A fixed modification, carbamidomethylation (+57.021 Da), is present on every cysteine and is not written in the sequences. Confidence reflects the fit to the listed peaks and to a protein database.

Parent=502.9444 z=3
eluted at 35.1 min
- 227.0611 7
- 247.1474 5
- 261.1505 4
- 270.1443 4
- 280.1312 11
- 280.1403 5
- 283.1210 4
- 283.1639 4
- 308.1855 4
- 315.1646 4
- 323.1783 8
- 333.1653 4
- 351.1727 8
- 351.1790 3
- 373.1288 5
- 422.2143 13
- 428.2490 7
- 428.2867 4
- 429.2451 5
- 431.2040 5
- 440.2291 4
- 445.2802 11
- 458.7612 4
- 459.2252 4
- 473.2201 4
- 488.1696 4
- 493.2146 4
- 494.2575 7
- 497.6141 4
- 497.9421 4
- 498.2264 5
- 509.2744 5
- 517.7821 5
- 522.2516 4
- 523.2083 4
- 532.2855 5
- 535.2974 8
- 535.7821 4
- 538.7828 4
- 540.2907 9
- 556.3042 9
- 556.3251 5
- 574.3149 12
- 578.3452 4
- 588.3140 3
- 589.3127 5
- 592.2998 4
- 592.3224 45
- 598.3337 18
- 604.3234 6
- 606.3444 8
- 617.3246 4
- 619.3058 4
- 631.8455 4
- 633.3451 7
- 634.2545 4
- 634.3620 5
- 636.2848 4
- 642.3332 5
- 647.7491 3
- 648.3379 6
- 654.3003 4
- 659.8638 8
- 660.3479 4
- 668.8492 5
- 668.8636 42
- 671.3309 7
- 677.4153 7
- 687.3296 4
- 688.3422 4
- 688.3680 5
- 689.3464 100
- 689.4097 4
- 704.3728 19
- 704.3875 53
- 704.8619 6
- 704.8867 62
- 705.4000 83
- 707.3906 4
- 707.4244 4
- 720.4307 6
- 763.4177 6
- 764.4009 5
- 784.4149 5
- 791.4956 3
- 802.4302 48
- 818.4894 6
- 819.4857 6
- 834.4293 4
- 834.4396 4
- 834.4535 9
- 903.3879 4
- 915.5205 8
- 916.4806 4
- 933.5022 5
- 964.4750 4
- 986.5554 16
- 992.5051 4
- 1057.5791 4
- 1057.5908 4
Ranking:
* VAAAHAAILDEQGKL - firm
Mods: none
Chemical formula: C66H111N19O21
Calculated monoisotopic mass: 1505.8202 Da
Intensity explained: 59%
Bond coverage: 11 of 14
Observed mass: 1505.811 Da
Order taken from the database: A4-H5, Q12-K14
Assignments: y6 (689.3464) | b8 (705.4000) | y14++ isotope (704.8867) | y14++ (704.3875) | y7 (802.4302) | b7 (592.3224) | y13++ (668.8636) | y9 (986.5554) | y5 (574.3149) | y4 (445.2802) | y5-H2O (556.3042) | y13-H2O++ (659.8638) | y8 (915.5205) | y12++ (633.3451) | y4-NH3 (428.2490) | y6-H2O (671.3309) | b9 isotope (819.4857) | b9 (818.4894) | y11-NH3++ (589.3127) | int AAH (280.1403) | b14++ (688.3680) | y7-H2O (784.4149) | b10 (933.5022) | y10 (1057.5908) | y13-NH3++ (660.3479) | int AAAH (351.1790)

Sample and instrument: Sample organism: Candidatus Lokiarchaeum ossiferum. The protease used was trypsin. Spectra were acquired on timsTOF HT.